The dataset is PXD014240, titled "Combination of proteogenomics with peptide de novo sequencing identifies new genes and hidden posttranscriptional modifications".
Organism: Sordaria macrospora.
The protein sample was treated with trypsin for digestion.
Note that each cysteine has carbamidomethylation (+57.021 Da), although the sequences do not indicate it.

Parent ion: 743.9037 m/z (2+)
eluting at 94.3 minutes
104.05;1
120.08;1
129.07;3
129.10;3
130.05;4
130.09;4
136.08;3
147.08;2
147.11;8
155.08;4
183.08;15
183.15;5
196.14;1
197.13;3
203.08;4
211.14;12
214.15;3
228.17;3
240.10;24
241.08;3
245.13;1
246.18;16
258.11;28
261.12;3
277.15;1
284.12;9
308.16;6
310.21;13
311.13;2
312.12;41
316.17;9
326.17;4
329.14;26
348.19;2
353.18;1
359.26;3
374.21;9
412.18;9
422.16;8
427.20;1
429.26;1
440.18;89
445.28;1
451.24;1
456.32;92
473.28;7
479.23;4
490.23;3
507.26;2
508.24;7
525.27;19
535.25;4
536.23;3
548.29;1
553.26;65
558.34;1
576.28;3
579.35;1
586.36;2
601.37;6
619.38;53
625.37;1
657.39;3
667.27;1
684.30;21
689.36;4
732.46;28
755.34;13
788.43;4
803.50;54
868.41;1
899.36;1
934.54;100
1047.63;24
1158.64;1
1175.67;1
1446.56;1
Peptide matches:
#1 (pyro)-QAEQIMAIYPIVK (prob. 99%)
Calculated monoisotopic mass: 1485.7901 Da; Error: +1.8 ppm; Explained intensity: 91%; Backbone bonds with an ion: 11 of 12; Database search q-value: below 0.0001; From protein: Oxysterol-binding protein (SMACR_02977, A0A8S8ZZK9); Observed mass: 1485.793 Da; Residues the ladder does not order: Q1-A2
Peak annotations:
| m/z | ion |
|---|---|
| 147.11 | y1 |
| 246.18 | y2 |
| 359.26 | y3 |
| 456.32 | y4 |
| 619.38 | y5 |
| 732.46 | y6 |
| 803.50 | y7 |
| 934.54 | y8 |
| 1047.63 | y9 |
| 1175.67 | y10 |
| 183.08 | b2 |
| 312.12 | b3 |
| 440.18 | b4 |
| 553.26 | b5 |
| 684.30 | b6 |
| 755.34 | b7 |
| 129.10 | y1-H2O |
| 130.09 | y1-NH3 |
| 228.17 | y2-H2O |
| 422.16 | b4-H2O |
| 535.25 | b5-H2O |
| 536.23 | b5-NH3 |
| 667.27 | b6-NH3 |
| 155.08 | a2 |
| 284.12 | a3 |
| 412.18 | a4 |
| 525.27 | a5 |
| 183.15 | internal PI-CO |
| 203.08 | internal MA |
| 211.14 | internal PI |
| 240.10 | internal EQ-H2O |
| 245.13 | internal IM |
| 258.11 | internal EQ |
| 261.12 | internal YP |
| 277.15 | internal IY |
| 310.21 | internal PIV |
| 311.13 | internal AEQ-H2O |
| 316.17 | internal IMA |
| 329.14 | internal AEQ |
| 348.19 | internal AIY |
| 374.21 | internal IYP |
| 473.28 | internal YPIV |
| 479.23 | internal MAIY |
| 104.05 | immonium M |
| 136.08 | immonium Y |